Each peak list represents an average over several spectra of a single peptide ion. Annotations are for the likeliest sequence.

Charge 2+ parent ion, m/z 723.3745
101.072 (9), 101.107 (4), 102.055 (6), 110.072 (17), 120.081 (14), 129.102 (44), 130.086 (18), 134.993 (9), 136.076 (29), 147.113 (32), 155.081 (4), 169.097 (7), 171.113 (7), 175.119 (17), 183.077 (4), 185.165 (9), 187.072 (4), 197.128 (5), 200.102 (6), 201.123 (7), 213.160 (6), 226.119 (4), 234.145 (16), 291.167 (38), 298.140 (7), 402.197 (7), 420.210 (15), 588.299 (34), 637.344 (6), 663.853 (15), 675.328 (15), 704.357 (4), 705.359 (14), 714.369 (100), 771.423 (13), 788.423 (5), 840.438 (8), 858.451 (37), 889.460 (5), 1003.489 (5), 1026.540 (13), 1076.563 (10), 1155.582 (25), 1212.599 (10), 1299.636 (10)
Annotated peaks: y1 = 147.113; y2 = 234.145; y3 = 291.167; y4 = 420.210; y6 = 588.299; y7 = 675.328; y9 = 889.460; b6 = 771.423; b7 = 858.451; b9 = 1026.540; b10 = 1155.582; b11 = 1212.599; b12 = 1299.636; y1-H2O = 129.102; y1-NH3 = 130.086; y4-H2O = 402.197; b7-H2O = 840.438; prec-H2O 2+ = 714.369; int PA = 169.097; int EG = 187.072; int LS = 201.123; int PAE = 298.140; Imm-K = 101.107; Imm-E = 102.055
Proposed peptide: [Acetyl]-MRLNTLSPAEGSK, probability 99%
Elemental formula: C60H104N18O21S
Theoretical neutral mass: 1444.7344 Da
Bond coverage: 7 of 12
Protein's organism: Escherichia coli
Order taken from the database: M1-N4, T5-L6, P8-A9

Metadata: Sample source (organism): Escherichia coli. Fragmentation mode: HCD.